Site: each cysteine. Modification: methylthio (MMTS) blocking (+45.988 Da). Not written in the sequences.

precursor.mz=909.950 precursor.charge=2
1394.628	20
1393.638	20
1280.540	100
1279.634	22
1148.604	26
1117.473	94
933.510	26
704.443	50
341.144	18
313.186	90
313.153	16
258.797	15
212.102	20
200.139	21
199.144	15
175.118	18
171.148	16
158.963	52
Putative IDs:
#1 VVNLLYGEDVSYYER 90%
PTMs: none | Theoretical neutral mass: 1817.8836 Da | Share of listed intensity explained: 52% | Cleavages seen: 5 of 14 | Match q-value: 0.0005 | Source protein: Membrane-anchored lipid-binding protein YSP2 (YSP2, Q06681) | Position in protein: 867-881 | Taxon: Saccharomyces cerevisiae | Observed mass: 1817.885 Da | Order not fixed by the main ion series: G7-E14
Annotated peaks:
1394.628	20 (?)
1393.638	20 (?)
1280.540	100 (y10)
1279.634	22 (?)
1148.604	26 (?)
1117.473	94 (y9)
933.510	26 (?)
704.443	50 (?)
341.144	18 (?)
313.186	90 (b3)
313.153	16 (?)
258.797	15 (?)
212.102	20 (?)
200.139	21 (?)
199.144	15 (b2)
175.118	18 (y1)
171.148	16 (a2)
158.963	52 (?)

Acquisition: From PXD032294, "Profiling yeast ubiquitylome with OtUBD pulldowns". Sample: Saccharomyces cerevisiae. Experimental condition: material: whole cell lysate, affinity pulldown eluate; medium: YPD; time: mid-exponential phase. The proteins were cleaved with trypsin. Acquired on Q Exactive.